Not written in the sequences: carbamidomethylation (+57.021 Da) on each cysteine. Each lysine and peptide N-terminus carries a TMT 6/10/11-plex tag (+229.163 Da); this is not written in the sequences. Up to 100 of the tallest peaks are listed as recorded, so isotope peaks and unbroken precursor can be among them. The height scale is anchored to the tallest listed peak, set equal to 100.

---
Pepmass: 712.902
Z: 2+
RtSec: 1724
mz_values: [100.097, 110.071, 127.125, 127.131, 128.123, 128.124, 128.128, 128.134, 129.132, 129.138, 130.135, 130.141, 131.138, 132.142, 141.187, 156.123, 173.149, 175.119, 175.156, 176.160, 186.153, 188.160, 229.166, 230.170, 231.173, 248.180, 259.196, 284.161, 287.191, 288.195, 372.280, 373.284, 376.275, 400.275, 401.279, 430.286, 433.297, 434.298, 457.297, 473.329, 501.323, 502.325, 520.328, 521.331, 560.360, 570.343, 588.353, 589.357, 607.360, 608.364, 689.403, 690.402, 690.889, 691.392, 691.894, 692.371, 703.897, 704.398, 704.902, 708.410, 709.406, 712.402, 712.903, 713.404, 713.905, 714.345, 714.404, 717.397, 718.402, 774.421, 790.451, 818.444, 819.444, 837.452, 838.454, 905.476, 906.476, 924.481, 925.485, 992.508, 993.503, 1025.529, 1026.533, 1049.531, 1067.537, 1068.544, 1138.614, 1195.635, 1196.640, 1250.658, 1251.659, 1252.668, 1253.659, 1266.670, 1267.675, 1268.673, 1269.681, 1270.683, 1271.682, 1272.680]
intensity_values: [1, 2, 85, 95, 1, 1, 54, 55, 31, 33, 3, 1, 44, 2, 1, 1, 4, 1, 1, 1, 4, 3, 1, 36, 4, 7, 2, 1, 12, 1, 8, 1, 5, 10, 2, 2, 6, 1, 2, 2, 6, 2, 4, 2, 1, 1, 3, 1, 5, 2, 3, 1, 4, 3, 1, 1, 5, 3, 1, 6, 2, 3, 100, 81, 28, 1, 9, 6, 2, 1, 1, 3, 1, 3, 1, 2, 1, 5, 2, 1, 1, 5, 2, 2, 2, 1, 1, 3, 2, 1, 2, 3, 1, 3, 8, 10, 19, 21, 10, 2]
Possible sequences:
- GLTSETSSGK (0.99)
Mods: only the fixed ones | Elemental formula: C54[13C]8H107N13[15N]2O22 | Calculated monoisotopic mass: 1423.7924 Da | Matched intensity: 86% | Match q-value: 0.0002 | Protein: Plasminogen (LOC100702940, A0A669EAB8) | Position in protein: 399-408 | Protein's organism: Oreochromis niloticus | Precursor neutral mass: 1423.789 Da | Stretches of unproven order: none
Peak labels:
376.28	y1
433.30	y2
520.33	y3
607.36	y4
708.41	y5
837.45	y6
924.48	y7
1025.53	y8
1138.61	y9
287.19	b1
400.28	b2
501.32	b3
588.35	b4
717.40	b5
818.44	b6
905.48	b7
992.51	b8
1049.53	b9
570.34	b4-H2O
259.20	a1
372.28	a2
473.33	a3
560.36	a4
689.40	a5
790.45	a6
703.90	p-H2O++
712.90	p++
230.17	intact tag
127.13	tag reporter
127.13	tag reporter
128.12	tag reporter
128.12	tag reporter
128.13	tag reporter
128.13	tag reporter
129.13	tag reporter
129.14	tag reporter
130.14	tag reporter
130.14	tag reporter
131.14	tag reporter
132.14	tag reporter M+1
231.17	intact tag M+1
288.20	b1 M+1
373.28	a2 M+1
401.28	b2 M+1
434.30	y2 M+1
502.33	b3 M+1
521.33	y3 M+1
589.36	b4 M+1
608.36	y4 M+1
690.40	a5 M+1
704.40	p-H2O++ M+1
704.90	p-H2O++ M+2
709.41	y5 M+1
713.40	p++ M+1
713.91	p++ M+2
714.40	p++ M+3
718.40	b5 M+1
819.44	b6 M+1
838.45	y6 M+1
906.48	b7 M+1
925.49	y7 M+1
993.50	b8 M+1
1026.53	y8 M+1

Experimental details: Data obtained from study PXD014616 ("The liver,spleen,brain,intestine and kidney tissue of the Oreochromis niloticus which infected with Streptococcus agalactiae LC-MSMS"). Source organism: Oreochromis niloticus niloticus. Conditions of this sample: fraction: 10. Peptides were produced with trypsin as the protease. Acquired on Q Exactive with HCD.